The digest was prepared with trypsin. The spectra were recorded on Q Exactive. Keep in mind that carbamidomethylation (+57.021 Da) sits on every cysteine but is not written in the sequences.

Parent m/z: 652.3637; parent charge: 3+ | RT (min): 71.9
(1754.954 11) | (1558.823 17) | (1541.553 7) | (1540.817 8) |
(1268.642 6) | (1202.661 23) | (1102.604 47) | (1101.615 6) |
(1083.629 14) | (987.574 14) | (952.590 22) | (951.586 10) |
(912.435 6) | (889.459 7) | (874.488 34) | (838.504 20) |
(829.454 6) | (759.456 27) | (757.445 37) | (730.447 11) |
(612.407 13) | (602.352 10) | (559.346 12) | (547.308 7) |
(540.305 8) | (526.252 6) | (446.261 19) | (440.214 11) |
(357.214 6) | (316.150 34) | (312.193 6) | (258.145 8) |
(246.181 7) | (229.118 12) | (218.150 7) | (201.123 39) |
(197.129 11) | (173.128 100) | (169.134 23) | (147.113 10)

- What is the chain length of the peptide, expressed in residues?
  Length: 17 residues.

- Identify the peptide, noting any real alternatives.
  SIPVENITEEIKDLVQK
Est. probability: 99%
Other possibilities: n/a

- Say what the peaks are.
  147.113 y1, 602.352 y5, 730.447 y6, 1101.615 y9, 1202.661 y10, 1558.823 y13, 829.454 y14++, 1754.954 y15, 201.123 b2, 258.145 y2-NH3, 357.214 y3-NH3, 1540.817 y13-H2O, 173.128 a2, 440.214 int PVEN
Likely also present: SLDLDSIIAEVK [z=2] - 246.181 y2, 316.150 b3, 446.261 y4, 559.346 y5, 759.456 y7, 874.488 y8, 987.574 y9, 1102.604 y10